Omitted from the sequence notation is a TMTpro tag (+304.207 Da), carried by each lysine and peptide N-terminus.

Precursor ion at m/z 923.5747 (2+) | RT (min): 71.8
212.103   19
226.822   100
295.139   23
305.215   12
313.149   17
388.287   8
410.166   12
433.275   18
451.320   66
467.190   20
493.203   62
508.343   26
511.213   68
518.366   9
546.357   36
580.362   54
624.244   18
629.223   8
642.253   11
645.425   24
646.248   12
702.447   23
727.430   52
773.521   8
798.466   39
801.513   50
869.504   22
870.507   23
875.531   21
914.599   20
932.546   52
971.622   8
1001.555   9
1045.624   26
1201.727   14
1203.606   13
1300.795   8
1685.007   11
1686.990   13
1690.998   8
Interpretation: GAIVGVIGPNGVGK
Est. probability: 99%
Also possible: none
Chemical formula: C71[13C]14H146N18[15N]4O22; Share of listed intensity explained: 40%; Bonds covered: 9 of 13; Source protein: Energy-dependent translational throttle protein EttA (ettA, Q6MNC7); Location: 353-366; Organism: Bdellovibrio bacteriovorus; Measured neutral mass: 1845.135 Da
Peak assignments:
cleaved tag 305.215
b2 433.275
y1 451.320
y2 508.343
a3 518.366
b3 546.357
b4 645.425
b5 702.447
a6 773.521
b6 801.513
y6 875.531
b7 914.599
y7 932.546
b8 971.622
y8 1045.624
y10 1201.727
y11 1300.795

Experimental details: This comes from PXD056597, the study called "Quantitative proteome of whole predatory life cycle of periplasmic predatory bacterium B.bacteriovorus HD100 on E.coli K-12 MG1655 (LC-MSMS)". Species: Bdellovibrio bacteriovorus HD100. The proteins underwent trypsin digestion. Recorded on Orbitrap Fusion Lumos.